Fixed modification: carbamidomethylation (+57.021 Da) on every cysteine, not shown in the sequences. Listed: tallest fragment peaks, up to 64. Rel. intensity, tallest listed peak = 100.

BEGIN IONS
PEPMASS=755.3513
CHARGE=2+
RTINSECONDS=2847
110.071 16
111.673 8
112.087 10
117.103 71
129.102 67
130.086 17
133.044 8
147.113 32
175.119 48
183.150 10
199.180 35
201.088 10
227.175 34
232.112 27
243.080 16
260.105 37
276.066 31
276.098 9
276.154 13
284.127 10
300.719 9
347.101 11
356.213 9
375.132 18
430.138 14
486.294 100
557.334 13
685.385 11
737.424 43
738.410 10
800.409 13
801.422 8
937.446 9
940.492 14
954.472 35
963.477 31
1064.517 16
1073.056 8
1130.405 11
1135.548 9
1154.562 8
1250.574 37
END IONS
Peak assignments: 129.10 y1-H2O | 130.09 y1-NH3 | 133.04 C(cam) immonium | 147.11 y1 | 232.11 a2 | 260.11 b2 | 276.15 y2 | 347.10 internal CDA | 375.13 b3 | 486.29 y4 | 557.33 y5 | 685.39 y6 | 800.41 y7 | 963.48 y8 | 1064.52 y9 | 1135.55 y10 | 1250.57 y11
Best candidate: VCDATYDQAPIEK
Chance of being right: 99%
PTMs: only the fixed ones
Calculated monoisotopic mass: 1508.6817 Da
Intensity explained: 49%
Bond coverage: 10 of 12
Protein: Protein tyrosine phosphatase 4A2 (PTP4A2, A0A674GLY2)
Protein positions: 50-62
Neutral mass: 1508.688 Da

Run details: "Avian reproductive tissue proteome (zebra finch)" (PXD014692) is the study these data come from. The sample originates from Taeniopygia guttata. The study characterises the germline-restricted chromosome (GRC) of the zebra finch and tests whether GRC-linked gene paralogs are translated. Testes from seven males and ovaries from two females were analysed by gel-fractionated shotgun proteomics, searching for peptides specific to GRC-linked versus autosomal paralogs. The sample: run type: fraction series; extract: RIPA buffer protein extract, SDS-PAGE in-gel tryptic digest. Proteins were digested with trypsin. How were the spectra acquired? On Q Exactive, using HCD.